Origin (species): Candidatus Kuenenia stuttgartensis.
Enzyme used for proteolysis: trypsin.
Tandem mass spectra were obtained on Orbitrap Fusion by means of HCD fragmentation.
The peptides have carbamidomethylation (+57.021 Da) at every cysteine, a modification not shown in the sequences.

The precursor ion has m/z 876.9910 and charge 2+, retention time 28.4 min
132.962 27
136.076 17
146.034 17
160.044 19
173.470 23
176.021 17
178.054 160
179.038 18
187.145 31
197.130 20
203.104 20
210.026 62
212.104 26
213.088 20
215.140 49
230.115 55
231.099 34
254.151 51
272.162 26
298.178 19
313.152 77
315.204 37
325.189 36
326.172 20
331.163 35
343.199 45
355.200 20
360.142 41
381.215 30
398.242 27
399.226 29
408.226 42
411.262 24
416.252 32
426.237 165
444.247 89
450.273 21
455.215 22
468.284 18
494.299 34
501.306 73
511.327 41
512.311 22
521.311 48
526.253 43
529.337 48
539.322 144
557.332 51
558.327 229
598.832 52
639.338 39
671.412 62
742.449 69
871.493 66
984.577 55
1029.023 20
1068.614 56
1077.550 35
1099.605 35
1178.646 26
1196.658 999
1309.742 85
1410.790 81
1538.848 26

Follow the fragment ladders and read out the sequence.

A neutral mass of 1751.967 Da follows from the precursor at m/z 876.9910 with charge 2+.

y-ion ladder, read starting at the C-terminus, from H2O plus a proton (19.018):
y(n) 501.306: +482.288 = an unread stretch
y(n) 558.327: +57.021 = G
y(n) 671.412: +113.085 = L/I
y(n) 742.449: +71.037 = A
y(n) 871.493: +129.044 = E
y(n) 984.577: +113.084 = L/I
y(n) 1099.605: +115.028 = D
y(n) 1196.658: +97.053 = P
y(n) 1309.742: +113.084 = L/I
y(n) 1410.790: +101.048 = T
y(n) 1538.848: +128.058 = a gap that fits Q, or A + G (order open)
The last y ion falls 214.13 short of MH+, which corresponds to a gap that fits L/I + T (order open)

The b series is read from the N-terminus and starts from a proton (1.007):
b2 215.140: +214.133 = a gap that fits L/I + T (order open)
b3 272.162: +57.022 = G
b4 343.199: +71.037 = A
b5 444.247: +101.048 = T
b6 557.332: +113.085 = L/I

Together the steps give [214.133]GATLPDLEALG[482.288], with each open stretch written as its mass. Read L as L or I.

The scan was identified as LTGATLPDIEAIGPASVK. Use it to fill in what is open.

LT accounts for the 214.133 gap (calc. 214.132).
PASVK accounts for the 482.288 gap (calc. 482.285).
Calculated mass 1751.967 Da; observed 1751.967 Da.

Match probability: 0.99
Fragment ions:
mz,ion
1196.658,y12
558.327,y6
426.237,b5-H2O
539.322,b6-H2O
444.247,b5
1309.742,y13
1410.790,y14
313.152,int GPAS
501.306,y5
742.449,y8
871.493,y9
671.412,y7
984.577,y10
230.115,int TGA
598.832,y12^2
254.151,b3-H2O
557.332,b6
215.140,b2
529.337,a6
343.199,b4
526.253,int PDIEA
639.338,int PDIEAI
315.204,y3-H2O
325.189,b4-H2O
331.163,int TGAT
1099.605,y11
416.252,a5
187.145,a2
272.162,b3
1538.848,y16
212.104,int TGA-H2O
1178.646,y12-H2O
455.215,int PDIE
213.088,int PD
197.130,b2-H2O
326.172,int LPD
355.200,int PASV